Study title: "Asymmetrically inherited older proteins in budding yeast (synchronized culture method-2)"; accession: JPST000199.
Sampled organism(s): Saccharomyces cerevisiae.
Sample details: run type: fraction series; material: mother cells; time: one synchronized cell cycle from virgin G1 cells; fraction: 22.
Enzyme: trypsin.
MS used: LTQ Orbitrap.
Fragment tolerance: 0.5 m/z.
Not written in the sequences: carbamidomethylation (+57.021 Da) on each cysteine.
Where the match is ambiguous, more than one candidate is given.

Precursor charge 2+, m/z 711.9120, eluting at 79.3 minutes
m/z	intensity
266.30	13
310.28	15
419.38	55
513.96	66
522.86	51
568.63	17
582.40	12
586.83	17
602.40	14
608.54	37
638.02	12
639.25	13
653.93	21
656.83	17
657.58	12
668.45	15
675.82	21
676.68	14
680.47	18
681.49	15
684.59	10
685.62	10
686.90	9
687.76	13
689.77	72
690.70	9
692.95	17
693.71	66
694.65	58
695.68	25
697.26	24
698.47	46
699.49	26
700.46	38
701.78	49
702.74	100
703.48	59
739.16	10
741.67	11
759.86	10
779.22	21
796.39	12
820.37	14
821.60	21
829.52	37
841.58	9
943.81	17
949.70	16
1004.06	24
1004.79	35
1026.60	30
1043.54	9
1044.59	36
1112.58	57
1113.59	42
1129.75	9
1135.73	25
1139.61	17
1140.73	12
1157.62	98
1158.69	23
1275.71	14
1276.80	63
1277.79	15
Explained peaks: y2 (266.30), b2 (310.28), b8(2+) (522.86), prec-H2O(2+) (702.74), b6 (829.52), b8-H2O (1026.60), b8 (1044.59), b9-H2O (1139.61), b9-H2O M+1 (1140.73), b9 (1157.62), b9 M+1 (1158.69)
Matches:
* R[Label:13C(6)]FDYLQNTILK[Label:13C(6)] (0.95)
Precursor mass error: +1.7 ppm
Share of listed intensity explained: 24%
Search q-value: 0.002
Source protein: Protein MLP1 (MLP1, Q02455)
Residues: 713-723
Protein's organism: Saccharomyces cerevisiae
Residues whose order the peaks leave open: R1-F2, D3-Q6, N7-T8, L10-K11